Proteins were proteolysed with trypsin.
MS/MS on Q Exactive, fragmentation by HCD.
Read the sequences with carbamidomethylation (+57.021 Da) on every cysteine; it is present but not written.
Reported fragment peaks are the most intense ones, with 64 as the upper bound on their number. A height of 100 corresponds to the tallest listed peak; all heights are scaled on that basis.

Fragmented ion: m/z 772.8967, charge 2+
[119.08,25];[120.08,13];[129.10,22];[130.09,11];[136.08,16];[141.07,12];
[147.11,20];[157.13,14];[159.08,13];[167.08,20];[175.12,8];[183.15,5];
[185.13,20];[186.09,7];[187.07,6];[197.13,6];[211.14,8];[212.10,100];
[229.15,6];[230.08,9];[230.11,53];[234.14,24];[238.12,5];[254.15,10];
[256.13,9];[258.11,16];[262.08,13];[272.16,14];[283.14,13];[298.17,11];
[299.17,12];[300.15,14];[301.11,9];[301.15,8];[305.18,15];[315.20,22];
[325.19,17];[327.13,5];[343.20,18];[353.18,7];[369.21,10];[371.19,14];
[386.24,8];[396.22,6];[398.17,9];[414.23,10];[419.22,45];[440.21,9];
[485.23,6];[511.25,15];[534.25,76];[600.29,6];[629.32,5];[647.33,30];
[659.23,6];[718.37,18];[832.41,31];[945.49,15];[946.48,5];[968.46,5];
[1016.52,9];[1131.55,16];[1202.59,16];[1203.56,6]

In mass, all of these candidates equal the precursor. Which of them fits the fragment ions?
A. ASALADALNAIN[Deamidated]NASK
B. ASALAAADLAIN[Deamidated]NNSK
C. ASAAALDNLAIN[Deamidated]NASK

A, peptide ASALADALNAIN[Deamidated]NASK.

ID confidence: strong
Other contenders: ASALADALNAINN[Deamidated]ASK (very weak)
Fragment annotation for the leading candidate: 129.10: y1-H2O | 130.09: y1-NH3 | 141.07: b2-H2O | 147.11: y1 | 157.13: int. AL-CO | 159.08: b2 | 185.13: int. AL | 186.09: int. NA | 187.07: int. AD | 212.10: b3-H2O | 230.08: int. N[Deamidated]N | 230.11: b3 | 234.14: y2 | 254.15: int. SAL-H2O | 258.11: int. ADA | 272.16: int. SAL | 299.17: int. ALN | 300.15: int. LAD | 301.11: int. N[Deamidated]NA | 305.18: y3 | 315.20: a4 | 325.19: b4-H2O | 343.20: b4 | 371.19: int. ALAD | 386.24: a5 | 396.22: b5-H2O | 414.23: b5 | 419.22: y4 | 511.25: b6-H2O | 534.25: y5 | 600.29: b7 | 629.32: y6-H2O | 647.33: y6 | 718.37: y7 | 832.41: y8 | 945.49: y9 | 1016.52: y10 | 1131.55: y11 | 1202.59: y12